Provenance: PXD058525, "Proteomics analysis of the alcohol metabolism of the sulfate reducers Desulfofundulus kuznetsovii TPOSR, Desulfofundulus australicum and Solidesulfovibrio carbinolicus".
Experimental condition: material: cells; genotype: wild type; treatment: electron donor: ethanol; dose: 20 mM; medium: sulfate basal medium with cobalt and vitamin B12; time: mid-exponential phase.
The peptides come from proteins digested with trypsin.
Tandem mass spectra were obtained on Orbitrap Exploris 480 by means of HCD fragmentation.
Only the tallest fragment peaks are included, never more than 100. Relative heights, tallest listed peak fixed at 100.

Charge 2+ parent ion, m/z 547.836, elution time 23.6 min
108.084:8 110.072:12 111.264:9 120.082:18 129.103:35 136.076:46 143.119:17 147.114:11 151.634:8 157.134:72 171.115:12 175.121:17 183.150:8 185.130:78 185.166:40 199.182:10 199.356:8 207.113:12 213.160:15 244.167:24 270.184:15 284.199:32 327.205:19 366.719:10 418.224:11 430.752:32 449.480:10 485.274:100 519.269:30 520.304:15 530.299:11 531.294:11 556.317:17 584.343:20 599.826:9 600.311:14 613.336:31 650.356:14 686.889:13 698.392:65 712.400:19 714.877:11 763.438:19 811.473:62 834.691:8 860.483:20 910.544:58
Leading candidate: AIVINVPGSPK
Confidence in the match: near certain, 99%
Mods: none; Calculated mass: 1093.6495 Da; Cleavages seen: 7 of 10; Protein match: Molybdopterin adenylyltransferase (C3Y92_03065, A0A4P6HHM5); Residues: 222-232; Order not fixed by the main ion series: A1-I2, P7-S9
Peak labels:
485.274: y5
185.130: b2
157.134: a2
698.392: y7
811.473: y8
910.544: y9
185.166: int IV-CO
129.103: y1-H2O
284.199: b3
244.167: y2
584.343: y6
327.205: int VIN
213.160: int IV
147.114: y1